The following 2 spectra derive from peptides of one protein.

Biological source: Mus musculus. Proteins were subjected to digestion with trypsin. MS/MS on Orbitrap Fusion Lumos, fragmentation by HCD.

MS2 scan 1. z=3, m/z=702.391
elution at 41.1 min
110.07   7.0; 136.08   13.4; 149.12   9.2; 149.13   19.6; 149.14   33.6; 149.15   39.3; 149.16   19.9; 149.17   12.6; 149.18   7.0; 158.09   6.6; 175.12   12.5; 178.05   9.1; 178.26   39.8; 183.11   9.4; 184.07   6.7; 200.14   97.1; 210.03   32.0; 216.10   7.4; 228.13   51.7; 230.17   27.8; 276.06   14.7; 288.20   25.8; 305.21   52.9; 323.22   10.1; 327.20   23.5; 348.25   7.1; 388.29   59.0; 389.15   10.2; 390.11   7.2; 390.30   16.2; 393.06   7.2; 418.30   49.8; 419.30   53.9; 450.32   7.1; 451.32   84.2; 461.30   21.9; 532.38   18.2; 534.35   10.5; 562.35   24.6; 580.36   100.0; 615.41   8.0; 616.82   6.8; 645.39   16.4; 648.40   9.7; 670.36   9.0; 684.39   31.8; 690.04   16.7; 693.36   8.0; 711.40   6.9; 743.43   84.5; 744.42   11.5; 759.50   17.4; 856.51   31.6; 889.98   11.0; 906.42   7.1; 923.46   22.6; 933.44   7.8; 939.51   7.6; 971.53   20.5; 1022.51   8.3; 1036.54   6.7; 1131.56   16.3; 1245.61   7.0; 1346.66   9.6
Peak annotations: 451.32: y1, 580.36: y2, 743.43: y3, 856.51: y4, 971.53: y5, 1131.56: y6, 1245.61: y7, 1346.66: y8, 889.98: y9++, 939.51: y10++, 228.13: b2, 327.20: b3, 759.50: b4, 562.35: y2-H2O, 616.82: b8-NH3++, 200.14: a2, 216.10: int(TN), 276.06: int(C(cam)D), 389.15: int(C(cam)DL), 390.11: int(NC(cam)D), 532.38: int(VK(tmtpro)), 534.35: int(K(tmtpro)T), 648.40: int(K(tmtpro)TN), 136.08: imm(Y), 305.21: intact tag
Suggested sequence: NLVK(tmtpro)TNC(cam)DLYEK(tmtpro)
Confidence: 0.99
Alternatives: none

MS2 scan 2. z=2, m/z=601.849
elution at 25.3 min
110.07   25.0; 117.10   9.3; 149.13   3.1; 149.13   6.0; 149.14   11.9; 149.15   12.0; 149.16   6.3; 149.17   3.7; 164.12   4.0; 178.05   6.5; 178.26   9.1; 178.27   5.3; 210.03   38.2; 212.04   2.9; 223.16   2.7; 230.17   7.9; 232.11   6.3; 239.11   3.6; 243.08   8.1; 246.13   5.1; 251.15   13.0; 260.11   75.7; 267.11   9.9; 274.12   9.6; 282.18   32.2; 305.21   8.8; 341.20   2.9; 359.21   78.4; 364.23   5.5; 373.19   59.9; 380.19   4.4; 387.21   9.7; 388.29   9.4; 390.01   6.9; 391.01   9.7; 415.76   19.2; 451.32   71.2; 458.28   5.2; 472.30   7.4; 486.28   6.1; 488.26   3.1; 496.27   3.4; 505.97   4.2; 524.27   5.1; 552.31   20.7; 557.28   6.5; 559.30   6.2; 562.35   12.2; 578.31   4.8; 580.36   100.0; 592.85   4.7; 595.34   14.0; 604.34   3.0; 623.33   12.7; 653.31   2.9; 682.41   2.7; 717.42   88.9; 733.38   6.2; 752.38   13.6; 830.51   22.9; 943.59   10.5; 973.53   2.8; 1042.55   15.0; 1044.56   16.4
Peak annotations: 451.32: y1, 580.36: y2, 717.42: y3, 830.51: y4, 415.76: y4++, 943.59: y5, 472.30: y5++, 552.31: y6++, 260.11: b2, 373.19: b3, 486.28: b4, 623.33: b5, 752.38: b6, 562.35: y2-H2O, 232.11: a2, 458.28: a4, 595.34: a5, 592.85: prec-H2O++, 223.16: int(LH-CO), 239.11: int(HE-CO), 246.13: int(C(cam)L-CO), 251.15: int(LH), 267.11: int(HE), 274.12: int(C(cam)L), 364.23: int(LLH), 380.19: int(LHE), 387.21: int(C(cam)LL), 524.27: int(C(cam)LLH), 110.07: imm(H), 305.21: intact tag
Suggested sequence: VC(cam)LLHEK(tmtpro)
Confidence: 0.99
Alternatives: none

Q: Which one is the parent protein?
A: Albumin (Alb, P07724).

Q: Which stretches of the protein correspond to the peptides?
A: NLVKTNCDLYEK (410-421), VCLLHEK (484-490).

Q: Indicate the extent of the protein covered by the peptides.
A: A total of 19 of 608 residues (3%).